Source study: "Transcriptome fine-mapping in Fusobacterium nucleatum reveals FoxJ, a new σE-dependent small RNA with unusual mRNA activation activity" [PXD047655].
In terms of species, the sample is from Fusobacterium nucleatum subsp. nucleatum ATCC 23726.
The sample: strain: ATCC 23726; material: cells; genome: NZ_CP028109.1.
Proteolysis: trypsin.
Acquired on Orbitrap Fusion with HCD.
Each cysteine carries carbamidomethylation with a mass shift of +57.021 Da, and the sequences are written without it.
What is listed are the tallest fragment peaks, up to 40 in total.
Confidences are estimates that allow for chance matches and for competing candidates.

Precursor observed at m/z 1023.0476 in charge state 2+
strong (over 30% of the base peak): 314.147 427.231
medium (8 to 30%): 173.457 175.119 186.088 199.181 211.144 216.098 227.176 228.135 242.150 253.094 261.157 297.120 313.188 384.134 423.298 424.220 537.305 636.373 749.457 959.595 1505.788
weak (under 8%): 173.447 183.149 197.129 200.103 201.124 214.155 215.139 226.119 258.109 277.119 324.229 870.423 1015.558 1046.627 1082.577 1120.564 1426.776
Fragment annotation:
  314.147 b3
  427.231 b4
  537.305 y4
  636.373 y5
  261.157 y2
  424.220 y3
  297.120 b3-NH3
  1505.788 y13
  242.150 internal-QI
  959.595 y8
  186.088 b2
  216.098 internal-SQ
  199.181 internal-II-CO
  211.144 internal-PL
  423.298 internal-PLIV
  227.176 internal-II
  749.457 y6
  313.188 internal-AQI
  324.229 internal-PLI
  200.103 internal-AQ
  214.155 internal-QI-CO
  1046.627 y9
  183.149 internal-PL-CO
  258.109 internal-QE
  201.124 internal-IS
Possible sequences:
  NAQIISQEDSPLIVLYNK (0.99)
PTMs: none
Molecular formula: C91H149N23O30
Intensity explained: 75%
Bond coverage: 11 of 17
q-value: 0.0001
Protein match: ABC transporter, substrate-binding protein, family 5 (HMPREF0397_0075, D5RA40)
Position in protein: 454-471
Neutral mass: 2044.081 Da